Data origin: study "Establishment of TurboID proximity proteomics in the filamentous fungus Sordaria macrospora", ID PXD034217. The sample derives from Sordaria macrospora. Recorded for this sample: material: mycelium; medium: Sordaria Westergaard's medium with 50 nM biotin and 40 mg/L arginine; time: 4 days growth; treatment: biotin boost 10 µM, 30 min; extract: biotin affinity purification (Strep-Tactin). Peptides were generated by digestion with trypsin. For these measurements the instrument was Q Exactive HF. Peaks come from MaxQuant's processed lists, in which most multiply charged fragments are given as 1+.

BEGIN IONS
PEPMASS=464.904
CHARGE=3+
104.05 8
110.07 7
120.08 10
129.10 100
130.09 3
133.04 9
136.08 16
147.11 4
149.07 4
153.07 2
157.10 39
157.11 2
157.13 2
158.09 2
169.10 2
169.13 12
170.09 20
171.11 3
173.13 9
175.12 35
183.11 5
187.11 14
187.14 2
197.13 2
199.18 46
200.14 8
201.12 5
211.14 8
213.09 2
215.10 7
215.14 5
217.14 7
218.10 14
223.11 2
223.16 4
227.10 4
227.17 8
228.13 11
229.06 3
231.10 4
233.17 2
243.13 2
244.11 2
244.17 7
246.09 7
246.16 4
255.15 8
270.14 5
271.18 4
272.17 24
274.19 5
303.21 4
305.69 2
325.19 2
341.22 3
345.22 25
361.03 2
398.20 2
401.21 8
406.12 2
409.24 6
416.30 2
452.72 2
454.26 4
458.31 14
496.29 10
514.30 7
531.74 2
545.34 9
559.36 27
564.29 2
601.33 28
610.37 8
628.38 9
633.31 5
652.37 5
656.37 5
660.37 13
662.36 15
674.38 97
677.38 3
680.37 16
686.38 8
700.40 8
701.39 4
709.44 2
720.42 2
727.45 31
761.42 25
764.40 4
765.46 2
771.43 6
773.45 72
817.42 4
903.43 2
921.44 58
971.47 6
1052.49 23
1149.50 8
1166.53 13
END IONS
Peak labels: imm. M 104.05, imm. C(cam) 133.04, y1-NH3 158.09, y1 175.12, a2 199.18, y3-NH3++ 200.14, b2 227.17, y2 303.21, b3 341.22, internal NMC(+57.02) 406.12, y3 416.30, y7-NH3++ 452.72, y4 545.34, y5 660.37, y6 761.42, y7-H2O 903.43, y7 921.44, y8 1052.49, y9-NH3 1149.50, y9 1166.53
Possible identities:
- LLNMC(+57.02)TDELKR (prob. 99%)
Calculated monoisotopic mass: 1391.6901 Da | Explained intensity: 25% | Bonds covered: 9 of 10